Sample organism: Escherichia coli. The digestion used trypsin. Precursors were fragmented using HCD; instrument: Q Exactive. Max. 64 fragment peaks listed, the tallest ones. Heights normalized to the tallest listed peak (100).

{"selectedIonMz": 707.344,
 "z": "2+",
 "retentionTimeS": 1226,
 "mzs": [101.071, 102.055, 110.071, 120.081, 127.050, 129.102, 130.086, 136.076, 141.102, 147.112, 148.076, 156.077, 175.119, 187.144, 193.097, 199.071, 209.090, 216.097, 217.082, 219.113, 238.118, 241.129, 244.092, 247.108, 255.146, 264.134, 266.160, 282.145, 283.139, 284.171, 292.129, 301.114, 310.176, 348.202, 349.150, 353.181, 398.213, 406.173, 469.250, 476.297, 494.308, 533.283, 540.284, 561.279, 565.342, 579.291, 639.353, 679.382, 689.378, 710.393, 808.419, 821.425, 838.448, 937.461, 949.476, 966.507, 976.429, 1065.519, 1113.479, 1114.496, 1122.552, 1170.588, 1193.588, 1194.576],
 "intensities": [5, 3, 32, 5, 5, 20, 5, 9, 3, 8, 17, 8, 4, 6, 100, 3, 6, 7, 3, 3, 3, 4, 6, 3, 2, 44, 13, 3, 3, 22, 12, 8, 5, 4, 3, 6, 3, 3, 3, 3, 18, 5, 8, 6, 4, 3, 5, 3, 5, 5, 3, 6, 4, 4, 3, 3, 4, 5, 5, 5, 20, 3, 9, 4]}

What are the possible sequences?
(+57.02)-YAGGAEENAPLHK
Certainty: good, 90%

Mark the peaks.
147.112 y1; 284.171 y2; 494.308 y4; 565.342 y5; 679.382 y6; 1122.552 y11; 1193.588 y12; 292.129 b2; 349.150 b3; 406.173 b4; 129.102 y1-H2O; 130.086 y1-NH3; 266.160 y2-H2O; 476.297 y4-H2O; 1113.479 b11-NH3; 193.097 a1; 264.134 a2; 216.097 int. EN-CO; 244.092 int. EN; 283.139 int. NAP; 348.202 int. PLH; 102.055 immonium E; 110.071 immonium H; 136.076 immonium Y